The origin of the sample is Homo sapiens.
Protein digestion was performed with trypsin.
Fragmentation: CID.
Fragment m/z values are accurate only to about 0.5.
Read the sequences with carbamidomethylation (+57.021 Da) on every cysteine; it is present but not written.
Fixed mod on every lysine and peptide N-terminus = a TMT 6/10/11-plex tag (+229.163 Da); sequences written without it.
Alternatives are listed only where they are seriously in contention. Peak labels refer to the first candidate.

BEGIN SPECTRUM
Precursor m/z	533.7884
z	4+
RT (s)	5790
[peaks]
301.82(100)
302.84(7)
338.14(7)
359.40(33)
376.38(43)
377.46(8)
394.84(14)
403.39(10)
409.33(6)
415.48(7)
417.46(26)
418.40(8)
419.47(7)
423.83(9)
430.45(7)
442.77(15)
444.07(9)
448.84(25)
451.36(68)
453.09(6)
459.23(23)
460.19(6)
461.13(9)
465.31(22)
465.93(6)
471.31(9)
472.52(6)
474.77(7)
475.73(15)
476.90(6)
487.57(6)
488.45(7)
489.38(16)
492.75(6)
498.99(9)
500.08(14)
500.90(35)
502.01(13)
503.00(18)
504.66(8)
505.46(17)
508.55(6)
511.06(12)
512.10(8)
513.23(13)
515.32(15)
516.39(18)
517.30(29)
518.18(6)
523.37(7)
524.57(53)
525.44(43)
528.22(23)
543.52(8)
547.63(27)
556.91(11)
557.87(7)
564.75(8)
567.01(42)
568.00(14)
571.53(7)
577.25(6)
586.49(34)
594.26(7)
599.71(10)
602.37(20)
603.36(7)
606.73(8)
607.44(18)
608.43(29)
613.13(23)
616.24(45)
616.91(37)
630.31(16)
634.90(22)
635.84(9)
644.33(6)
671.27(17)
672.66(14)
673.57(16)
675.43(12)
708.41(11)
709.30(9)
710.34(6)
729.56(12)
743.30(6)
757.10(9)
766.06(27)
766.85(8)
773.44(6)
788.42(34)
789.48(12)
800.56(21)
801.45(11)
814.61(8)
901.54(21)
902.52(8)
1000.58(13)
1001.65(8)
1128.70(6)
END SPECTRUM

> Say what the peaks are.
  376.38 y1 +K
  505.46 y2 +E
  602.37 y3 +P
  301.82 y3++
  503.00 y7++
  567.01 y8++ +Q
  616.24 y9++ +V
  729.56 y11++ +LI
  675.43 b4
  788.42 b5 +L
  901.54 b6 +I
  1000.58 b7 +V
  500.90 b7++
  1128.70 b8 +Q
  608.43 b9++ +S
  708.41 b11++ +AE
  766.06 b12++ +D
  814.61 b13++ +P
  488.45 y2-NH3
  359.40 b1 or y4++
  377.46 y1 M+1
  603.36 y3 M+1
  789.48 b5 M+1
  902.52 b6 M+1
  1001.65 b7 M+1

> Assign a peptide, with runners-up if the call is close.
EMGQLIVQSAEDPEK, very strong

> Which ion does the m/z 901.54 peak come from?
The signal at m/z 901.54 is annotated b6: the first 6 residues (EMGQLI), charge 1+.

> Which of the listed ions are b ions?
b4, b5, b6, b7, b8, b9, b11, b12 and b13.